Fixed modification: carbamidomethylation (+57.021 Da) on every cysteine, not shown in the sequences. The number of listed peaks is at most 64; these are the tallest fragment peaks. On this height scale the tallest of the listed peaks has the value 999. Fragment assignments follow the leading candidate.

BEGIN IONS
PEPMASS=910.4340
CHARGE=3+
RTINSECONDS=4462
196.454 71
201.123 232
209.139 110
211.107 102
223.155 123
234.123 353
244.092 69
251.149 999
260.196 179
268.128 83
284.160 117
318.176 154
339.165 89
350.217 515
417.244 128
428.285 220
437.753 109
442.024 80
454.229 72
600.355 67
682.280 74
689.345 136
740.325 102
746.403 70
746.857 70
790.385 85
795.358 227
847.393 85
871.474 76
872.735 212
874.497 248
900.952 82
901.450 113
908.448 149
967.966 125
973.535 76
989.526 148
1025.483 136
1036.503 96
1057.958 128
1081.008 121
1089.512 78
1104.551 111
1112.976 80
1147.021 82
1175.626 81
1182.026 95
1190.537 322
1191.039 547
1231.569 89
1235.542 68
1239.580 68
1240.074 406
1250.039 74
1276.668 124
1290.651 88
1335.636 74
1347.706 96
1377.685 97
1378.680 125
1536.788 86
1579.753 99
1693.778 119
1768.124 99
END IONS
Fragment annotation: 260.196 [y_2 +LK], 874.497 [y_7], 437.753 [y_7++], 989.526 [y_8 +D], 1104.551 [y_9 +D], 1290.651 [y_11 +SV], 1377.685 [y_12 +S], 689.345 [y_12++], 746.857 [y_13++ +N[Deamidated]], 1579.753 [y_14 +S], 1693.778 [y_15 +N], 847.393 [y_15++], 967.966 [y_17++ +LQ], 1025.483 [y_18++ +D], 1089.512 [y_19++ +Q], 1147.021 [y_20++ +D], 1190.537 [y_21++ +S], 1240.074 [y_22++ +V], 872.735 [y_23+++ +H], 251.149 [b_2 +IH], 350.217 [b_3 +V], 795.358 [b_7], 908.448 [b_8 +L], 1036.503 [b_9 +Q], 1235.542 [b_22++], 1182.026 [y_21-NH3++], 1231.569 [y_22-NH3++], 223.155 [a_2], 244.092 [internal DQ], 1191.039 [y_21++ isotope], 1378.680 [y_12 isotope]
Candidates:
  IHVSDQDLQNSN[Deamidated]SSVDDSRLEELK [almost certain]
Bond coverage: 17 of 23; Protein match: E1 ubiquitin-activating enzyme (uba1, A0A671UQN0); Protein positions: 840-863; Measured neutral mass: 2728.280 Da; Order taken from the database: S14-V15, S18-E22, L23-K24

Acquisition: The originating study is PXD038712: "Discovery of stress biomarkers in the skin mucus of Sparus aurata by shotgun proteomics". The sample was sourced from Sparus aurata. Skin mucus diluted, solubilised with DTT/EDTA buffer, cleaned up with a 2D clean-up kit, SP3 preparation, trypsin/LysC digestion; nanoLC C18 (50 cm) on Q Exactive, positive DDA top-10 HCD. Sample details: material: skin mucus; treatment: repeated net-handling. Proteins were subjected to digestion with trypsin. Mass spectrometer used: Q Exactive.